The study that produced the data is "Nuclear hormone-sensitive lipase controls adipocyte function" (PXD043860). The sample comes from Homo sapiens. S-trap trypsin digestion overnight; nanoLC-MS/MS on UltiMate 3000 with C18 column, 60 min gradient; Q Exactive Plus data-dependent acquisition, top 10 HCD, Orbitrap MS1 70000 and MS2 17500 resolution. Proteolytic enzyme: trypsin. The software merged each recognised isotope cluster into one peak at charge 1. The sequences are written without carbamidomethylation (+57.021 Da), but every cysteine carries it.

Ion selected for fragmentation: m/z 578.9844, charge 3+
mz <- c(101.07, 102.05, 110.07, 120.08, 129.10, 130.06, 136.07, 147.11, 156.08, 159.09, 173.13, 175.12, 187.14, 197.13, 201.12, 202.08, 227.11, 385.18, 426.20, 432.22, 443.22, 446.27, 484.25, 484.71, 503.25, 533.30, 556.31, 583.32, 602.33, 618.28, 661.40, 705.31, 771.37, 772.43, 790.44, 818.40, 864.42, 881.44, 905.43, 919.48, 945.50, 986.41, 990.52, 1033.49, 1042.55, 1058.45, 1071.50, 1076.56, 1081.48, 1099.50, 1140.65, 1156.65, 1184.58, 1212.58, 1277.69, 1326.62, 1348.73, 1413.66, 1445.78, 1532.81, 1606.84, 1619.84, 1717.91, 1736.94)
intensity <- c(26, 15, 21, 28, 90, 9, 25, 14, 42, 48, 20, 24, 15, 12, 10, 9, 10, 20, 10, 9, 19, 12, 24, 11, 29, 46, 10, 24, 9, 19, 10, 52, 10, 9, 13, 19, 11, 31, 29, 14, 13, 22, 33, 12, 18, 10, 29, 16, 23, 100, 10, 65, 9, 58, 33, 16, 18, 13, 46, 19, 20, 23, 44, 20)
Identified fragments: [(175.12, "y(1)"), (446.27, "y(4)"), (533.30, "y(5)"), (661.40, "y(6)"), (790.44, "y(7)"), (919.48, "y(8)"), (990.52, "y(9)"), (1606.84, "y(14)"), (945.50, "b(8)"), (772.43, "y(7)-H2O"), (101.07, "Q immonium"), (102.05, "E immonium"), (120.08, "F immonium")]
ID: KFDQLLAEEKSISAR - 90%
Mods: none; Calculated mass: 1733.9312 Da; Mass error: +0.1 ppm; Share of listed intensity explained: 17%; Protein: Myosin-10 (MYH10, P35580)